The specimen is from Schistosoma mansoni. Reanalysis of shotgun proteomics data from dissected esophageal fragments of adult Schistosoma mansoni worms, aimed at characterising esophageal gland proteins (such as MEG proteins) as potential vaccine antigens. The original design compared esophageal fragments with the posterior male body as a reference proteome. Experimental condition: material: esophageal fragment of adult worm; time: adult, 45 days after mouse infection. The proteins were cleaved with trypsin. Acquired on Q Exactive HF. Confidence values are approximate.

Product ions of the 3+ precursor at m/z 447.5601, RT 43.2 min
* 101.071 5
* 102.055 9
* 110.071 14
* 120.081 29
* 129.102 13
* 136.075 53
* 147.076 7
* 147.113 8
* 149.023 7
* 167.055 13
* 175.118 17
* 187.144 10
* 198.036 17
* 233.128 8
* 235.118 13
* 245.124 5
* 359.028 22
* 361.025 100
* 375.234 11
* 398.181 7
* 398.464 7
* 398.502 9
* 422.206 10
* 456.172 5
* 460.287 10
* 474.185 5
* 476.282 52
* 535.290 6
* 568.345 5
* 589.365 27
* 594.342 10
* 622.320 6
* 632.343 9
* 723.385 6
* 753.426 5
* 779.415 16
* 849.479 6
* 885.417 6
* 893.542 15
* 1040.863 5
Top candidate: SSESTPYITISR - strong
Formula: C57H93N15O22 | Order taken from the database: S1-T5, P6-Y7, I10-S11
Peak assignments: {"y1+": 175.118, "y3+": 375.234, "y4+": 476.282, "y5+": 589.365, "y7+": 849.479, "y2-NH3+": 245.124, "b5-H2O+": 474.185, "a2+": 147.076, "imm E": 102.055, "imm Y": 136.075}